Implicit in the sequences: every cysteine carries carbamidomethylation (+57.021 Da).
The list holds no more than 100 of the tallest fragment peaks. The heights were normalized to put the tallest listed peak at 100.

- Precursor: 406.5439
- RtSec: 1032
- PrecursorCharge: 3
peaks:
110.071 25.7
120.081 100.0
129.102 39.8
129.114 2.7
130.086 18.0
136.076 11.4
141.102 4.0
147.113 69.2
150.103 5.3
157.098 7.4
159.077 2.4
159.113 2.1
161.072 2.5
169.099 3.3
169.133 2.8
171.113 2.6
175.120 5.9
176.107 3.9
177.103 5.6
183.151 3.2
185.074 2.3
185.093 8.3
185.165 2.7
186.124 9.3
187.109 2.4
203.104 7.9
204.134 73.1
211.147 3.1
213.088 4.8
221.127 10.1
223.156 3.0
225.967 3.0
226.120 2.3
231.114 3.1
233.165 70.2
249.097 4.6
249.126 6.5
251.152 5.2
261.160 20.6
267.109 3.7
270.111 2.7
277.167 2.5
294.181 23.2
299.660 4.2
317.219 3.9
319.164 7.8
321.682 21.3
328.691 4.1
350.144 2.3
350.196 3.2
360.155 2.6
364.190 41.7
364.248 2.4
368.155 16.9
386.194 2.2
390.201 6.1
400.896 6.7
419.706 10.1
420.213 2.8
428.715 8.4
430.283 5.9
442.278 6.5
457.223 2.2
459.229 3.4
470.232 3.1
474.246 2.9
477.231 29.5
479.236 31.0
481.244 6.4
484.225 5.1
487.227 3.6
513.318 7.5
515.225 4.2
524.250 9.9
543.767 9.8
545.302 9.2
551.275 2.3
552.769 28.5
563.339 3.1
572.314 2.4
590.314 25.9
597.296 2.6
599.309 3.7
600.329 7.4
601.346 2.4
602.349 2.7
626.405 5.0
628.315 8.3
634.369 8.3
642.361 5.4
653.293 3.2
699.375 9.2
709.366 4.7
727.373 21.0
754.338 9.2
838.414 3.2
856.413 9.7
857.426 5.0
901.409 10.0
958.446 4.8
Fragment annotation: 147.113 is y1 +K; 204.134 is y2 +G; 319.164 is y3 +D; 390.201 is y4 +A; 477.231 is y5 +S; 590.314 is y6 +L; 727.373 is y7 +H; 364.190 is y7++; 856.413 is y8 +E; 428.715 is y8++; 479.236 is y9++ +T; 552.769 is y10++ +F; 261.160 is b2 +LF; 628.315 is b5 +TEH; 129.102 is y1-H2O; 130.086 is y1-NH3; 186.124 is y2-H2O; 187.109 is y2-NH3; 709.366 is y7-H2O; 838.414 is y8-H2O; 419.706 is y8-H2O++; 470.232 is y9-H2O++; 543.767 is y10-H2O++; 233.165 is a2; 159.077 is internal-SA; 221.127 is internal-FT-CO; 223.156 is internal-HL-CO; 231.114 is internal-FT-H2O; 249.097 is internal-EH-H2O; 249.126 is internal-FT; 251.152 is internal-HL; 267.109 is internal-EH; 350.144 is internal-TEH-H2O; 368.155 is internal-TEH; 481.244 is internal-TEHL; 515.225 is internal-FTEH; 110.071 is imm. H; 120.081 is imm. F
Best match: LFTEHLSADGK
Certainty: firm, 99%
Other possibilities: n/a
Molecular formula: C54H84N14O18
Calculated monoisotopic mass: 1216.6088 Da
Precursor error: +0.9 ppm
Intensity explained: 70%
Backbone bonds with an ion: 10 of 10
Order not fixed by the main ion series: none

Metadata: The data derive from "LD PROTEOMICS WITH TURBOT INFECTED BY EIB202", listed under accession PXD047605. Biological source: Scophthalmus maximus. Liver homogenised in sucrose buffer, lipid droplets purified by ultracentrifugation and washing, proteins extracted; 4D label-free LC-MS/MS on Q Exactive HF. Proteolytic enzyme: trypsin. Which instrument and fragmentation? Q Exactive HF and HCD.